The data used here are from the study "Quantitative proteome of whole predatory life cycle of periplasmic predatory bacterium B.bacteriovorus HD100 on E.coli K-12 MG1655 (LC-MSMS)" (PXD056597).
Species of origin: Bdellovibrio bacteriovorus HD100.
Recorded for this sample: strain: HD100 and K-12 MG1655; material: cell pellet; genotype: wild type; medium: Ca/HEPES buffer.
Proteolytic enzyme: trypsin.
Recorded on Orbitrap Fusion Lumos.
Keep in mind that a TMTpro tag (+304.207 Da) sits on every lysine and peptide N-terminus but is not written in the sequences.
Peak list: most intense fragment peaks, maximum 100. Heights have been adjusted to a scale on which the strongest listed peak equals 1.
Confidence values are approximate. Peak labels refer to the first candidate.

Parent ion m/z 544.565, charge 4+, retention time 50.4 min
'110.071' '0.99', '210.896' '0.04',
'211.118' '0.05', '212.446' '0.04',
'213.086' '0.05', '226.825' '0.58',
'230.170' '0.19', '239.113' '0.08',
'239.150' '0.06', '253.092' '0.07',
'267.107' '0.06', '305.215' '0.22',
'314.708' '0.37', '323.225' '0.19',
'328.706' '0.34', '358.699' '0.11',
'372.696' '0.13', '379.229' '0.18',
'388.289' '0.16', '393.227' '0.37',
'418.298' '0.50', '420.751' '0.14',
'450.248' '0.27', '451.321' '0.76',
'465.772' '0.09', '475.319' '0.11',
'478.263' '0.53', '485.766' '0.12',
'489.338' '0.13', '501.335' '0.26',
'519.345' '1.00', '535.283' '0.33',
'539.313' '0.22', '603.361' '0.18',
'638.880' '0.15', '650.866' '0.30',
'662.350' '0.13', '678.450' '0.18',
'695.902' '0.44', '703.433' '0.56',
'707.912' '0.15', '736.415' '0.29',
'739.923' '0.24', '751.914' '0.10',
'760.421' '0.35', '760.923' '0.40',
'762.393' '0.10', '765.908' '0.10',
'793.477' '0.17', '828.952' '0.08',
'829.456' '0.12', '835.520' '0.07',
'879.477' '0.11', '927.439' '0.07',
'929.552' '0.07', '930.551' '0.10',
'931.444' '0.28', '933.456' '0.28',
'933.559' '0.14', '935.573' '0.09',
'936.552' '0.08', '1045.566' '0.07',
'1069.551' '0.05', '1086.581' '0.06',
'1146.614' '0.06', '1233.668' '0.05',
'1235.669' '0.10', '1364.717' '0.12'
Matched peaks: 451.321 y1 +K, 835.520 y5, 603.361 y8++ +DVR, 638.880 y9++ +A, 695.902 y10++ +N, 760.421 y11++ +E, 828.952 y12++ +H, 879.477 y13++ +T, 418.298 b1 +L, 519.345 b2 +T, 328.706 b3++ +H, 393.227 b4++ +E, 450.248 b5++ +N, 485.766 b6++ +A, 751.914 y11-NH3++, 501.335 b2-H2O, 662.350 b9-NH3++, 211.118 int. TH-CO, 239.113 int. TH, 267.107 int. HE, 110.071 H immonium, 305.215 intact tag, 760.923 y11++ isotope, 829.456 y12++ isotope
Likeliest peptide: LTHENADVRLEAAK
Assignment confidence: 0.99
Alternative assignments: none in contention
Modifications: only the fixed ones
Formula: C82[13C]14H161N23[15N]4O29
Calculated monoisotopic mass: 2174.2305 Da
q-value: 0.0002
Protein match: Proline iminopeptidase (pip, Q6MHR0)
Position in protein: 182-195
Neutral mass: 2174.231 Da
Order taken from the database: D7-R9, L10-A13